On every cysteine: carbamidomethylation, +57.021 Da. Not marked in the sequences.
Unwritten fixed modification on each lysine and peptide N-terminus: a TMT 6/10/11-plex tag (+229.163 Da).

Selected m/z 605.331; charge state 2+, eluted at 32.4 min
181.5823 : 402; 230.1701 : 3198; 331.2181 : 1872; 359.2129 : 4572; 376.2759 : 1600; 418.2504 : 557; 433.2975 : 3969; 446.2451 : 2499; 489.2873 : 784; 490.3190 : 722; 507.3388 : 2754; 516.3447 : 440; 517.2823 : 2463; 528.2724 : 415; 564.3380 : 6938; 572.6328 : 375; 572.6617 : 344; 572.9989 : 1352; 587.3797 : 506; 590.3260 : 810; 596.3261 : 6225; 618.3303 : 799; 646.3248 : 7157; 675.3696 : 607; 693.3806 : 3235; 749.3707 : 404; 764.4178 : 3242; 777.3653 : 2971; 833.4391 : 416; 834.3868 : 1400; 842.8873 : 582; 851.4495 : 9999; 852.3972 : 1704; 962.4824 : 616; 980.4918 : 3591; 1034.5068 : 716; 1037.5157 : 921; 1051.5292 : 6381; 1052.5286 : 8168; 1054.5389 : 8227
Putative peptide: ESAEMGK
Reliability: 0.99
PTMs: only the fixed ones
Cleavages seen: 6 of 6
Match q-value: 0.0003
Protein match: Elongation factor 1-alpha (PF3D7_1357000, Q8I0P6)
Protein positions: 45-51
Annotation: cleaved tag = 230.1701, a_1 = 331.2181, b_1 = 359.2129, y_1 = 376.2759, a_2 = 418.2504, y_2 = 433.2975, b_2 = 446.2451, a_3 = 489.2873, b_3 = 517.2823, y_3 = 564.3380, precursor-H2O^2 = 596.3261, a_4 = 618.3303, b_4 = 646.3248, y_4-H2O = 675.3696, y_4 = 693.3806, a_5 = 749.3707, y_5 = 764.4178, b_5 = 777.3653, y_6-H2O = 833.4391, b_6 = 834.3868, y_6 = 851.4495

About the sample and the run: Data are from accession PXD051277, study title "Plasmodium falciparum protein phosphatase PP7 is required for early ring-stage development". Sample origin: Plasmodium falciparum 3D7. Sample conditions: strain: 3D7 DiCre PP7-HA:loxP; material: schizonts (saponin-lysed parasite pellet); medium: RPMI 1640 with Albumax II in human erythrocytes; extract: SMOAC phosphopeptide enrichment, basic reversed-phase fractionation; tmt channels: vehicle (DMSO) vs rapamycin-induced PP7 disruption, 5 each; fraction: fraction 4. Enzymatic digestion was performed using trypsin. Fragmentation by CID; spectra measured on Orbitrap Eclipse.